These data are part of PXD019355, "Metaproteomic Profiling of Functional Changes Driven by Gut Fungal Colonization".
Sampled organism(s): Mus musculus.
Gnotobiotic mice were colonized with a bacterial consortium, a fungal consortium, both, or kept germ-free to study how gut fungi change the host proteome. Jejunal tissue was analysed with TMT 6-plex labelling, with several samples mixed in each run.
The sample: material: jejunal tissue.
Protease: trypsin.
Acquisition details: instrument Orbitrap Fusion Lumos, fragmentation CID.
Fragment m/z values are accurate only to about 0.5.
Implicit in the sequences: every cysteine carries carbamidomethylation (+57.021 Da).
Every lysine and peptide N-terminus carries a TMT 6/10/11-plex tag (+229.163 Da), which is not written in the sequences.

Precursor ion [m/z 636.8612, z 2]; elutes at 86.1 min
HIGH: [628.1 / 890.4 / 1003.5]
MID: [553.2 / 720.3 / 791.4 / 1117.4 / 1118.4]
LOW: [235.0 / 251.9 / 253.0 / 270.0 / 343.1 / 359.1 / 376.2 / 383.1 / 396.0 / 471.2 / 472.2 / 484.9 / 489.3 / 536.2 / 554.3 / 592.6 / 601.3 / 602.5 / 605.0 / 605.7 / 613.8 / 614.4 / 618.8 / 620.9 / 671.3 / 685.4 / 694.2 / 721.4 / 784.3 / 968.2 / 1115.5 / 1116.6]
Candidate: IYVDAVINH, confident
Theoretical neutral mass: 1271.7077 Da; Precursor mass error: +0.1 ppm; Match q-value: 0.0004
Ions assigned: 251.9 [y(2)-H2O], 253.0 [y(2)-NH3], 270.0 [y(2)], 343.1 [b(1)], 383.1 [y(3)], 536.2 [y(5)-NH3], 553.2 [y(5)], 554.3 [y(5) isotope], 628.1 [p-H2O^2], 720.3 [b(4)], 721.4 [b(4) isotope], 791.4 [b(5)], 890.4 [b(6)], 1003.5 [b(7)], 1117.4 [b(8)], 1118.4 [b(8) isotope]